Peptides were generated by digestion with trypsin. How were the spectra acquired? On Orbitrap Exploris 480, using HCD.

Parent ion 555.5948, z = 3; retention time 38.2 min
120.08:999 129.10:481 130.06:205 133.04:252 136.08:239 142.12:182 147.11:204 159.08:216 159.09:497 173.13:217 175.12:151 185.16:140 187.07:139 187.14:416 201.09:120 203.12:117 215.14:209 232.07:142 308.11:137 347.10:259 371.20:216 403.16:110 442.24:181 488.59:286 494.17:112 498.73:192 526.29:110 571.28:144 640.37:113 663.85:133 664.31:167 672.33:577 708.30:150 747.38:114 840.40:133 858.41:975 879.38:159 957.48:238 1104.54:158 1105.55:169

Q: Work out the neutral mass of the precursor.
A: Computed: 1663.763 Da. Method: (m/z − 1.00728) × 3.

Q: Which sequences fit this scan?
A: LTDAC[Carbamidomethyl]FVWTEAHSK, 99%

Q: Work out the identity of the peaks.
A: 120.08: immonium F, 858.41: y7+, 672.33: y6+, 159.09: immonium W, 129.10: y1-H2O+, 187.14: a2+, 347.10: int DAC[Carbamidomethyl], 133.04: immonium C(cam), 957.48: y8+, 371.20: y3+, 159.08: int DA-CO, 215.14: b2+, 147.11: y1+, 442.24: y4+, 1105.55: y9+ 13C, 1104.54: y9+, 708.30: b6+, 571.28: y5+, 232.07: int AC[Carbamidomethyl], 187.07: int DA, 308.11: int C[Carbamidomethyl]F, 840.40: y7-H2O+, 201.09: int EA, 494.17: int DAC[Carbamidomethyl]F

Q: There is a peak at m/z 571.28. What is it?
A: Peak at m/z 571.28, assigned y5+: the last 5 residues (EAHSK), charge 1+.